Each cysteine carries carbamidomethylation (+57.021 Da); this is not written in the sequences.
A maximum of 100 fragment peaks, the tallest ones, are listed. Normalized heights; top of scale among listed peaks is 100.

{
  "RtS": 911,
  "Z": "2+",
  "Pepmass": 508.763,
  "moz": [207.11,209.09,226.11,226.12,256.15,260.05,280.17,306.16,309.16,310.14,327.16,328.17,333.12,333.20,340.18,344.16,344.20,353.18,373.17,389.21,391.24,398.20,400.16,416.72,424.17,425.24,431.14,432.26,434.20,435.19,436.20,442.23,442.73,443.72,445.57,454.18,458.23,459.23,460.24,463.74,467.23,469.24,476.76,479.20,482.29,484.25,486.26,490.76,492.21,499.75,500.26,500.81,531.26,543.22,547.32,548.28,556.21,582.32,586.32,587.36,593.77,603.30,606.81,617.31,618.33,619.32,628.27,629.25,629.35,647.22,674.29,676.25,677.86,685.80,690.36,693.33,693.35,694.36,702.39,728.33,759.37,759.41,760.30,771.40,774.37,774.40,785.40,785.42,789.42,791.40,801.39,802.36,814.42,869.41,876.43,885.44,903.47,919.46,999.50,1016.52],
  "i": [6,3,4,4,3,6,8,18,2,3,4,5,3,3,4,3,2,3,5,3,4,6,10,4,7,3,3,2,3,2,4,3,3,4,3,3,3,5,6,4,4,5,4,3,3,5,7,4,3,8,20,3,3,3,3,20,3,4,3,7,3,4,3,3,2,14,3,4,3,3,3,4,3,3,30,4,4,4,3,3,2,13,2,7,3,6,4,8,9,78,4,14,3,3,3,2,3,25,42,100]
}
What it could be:
* PQTAAIEMR [99%]
Mods: none; Calculated monoisotopic mass: 1015.5121 Da; Explained intensity: 51%; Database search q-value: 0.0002; Protein: Glutamate decarboxylase (Amuc_0372, B2UN99); Position in protein: 91-99; Observed mass: 1015.511 Da; Cleavage: one end was not made by the enzyme
Matched peaks: y2 = 306.16, y3 = 435.19, y4 = 548.28, y5 = 619.32, y6 = 690.36, y7 = 791.40, y8 = 919.46, y8^2+ = 460.24, b2 = 226.11, b3 = 327.16, b4 = 398.20, b5 = 469.24, b6 = 582.32, y4-NH3 = 531.26, y7-NH3 = 774.40, b2-NH3 = 209.09, b3-H2O = 309.16, b3-NH3 = 310.14, b7-H2O = 693.35, parent-H2O^2+ = 499.75, parent-NH3^2+ = 500.26, parent = 1016.52

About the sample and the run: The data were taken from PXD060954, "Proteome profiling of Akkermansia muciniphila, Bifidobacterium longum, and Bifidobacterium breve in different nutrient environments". Sample from Akkermansia muciniphila ATCC BAA-835. The sample: strain: ATCC BAA-835; treatment: monoculture; medium: BHI base medium; material: cell pellet; time: 24 h. The proteins had been digested by trypsin. Instrument used: timsTOF Pro.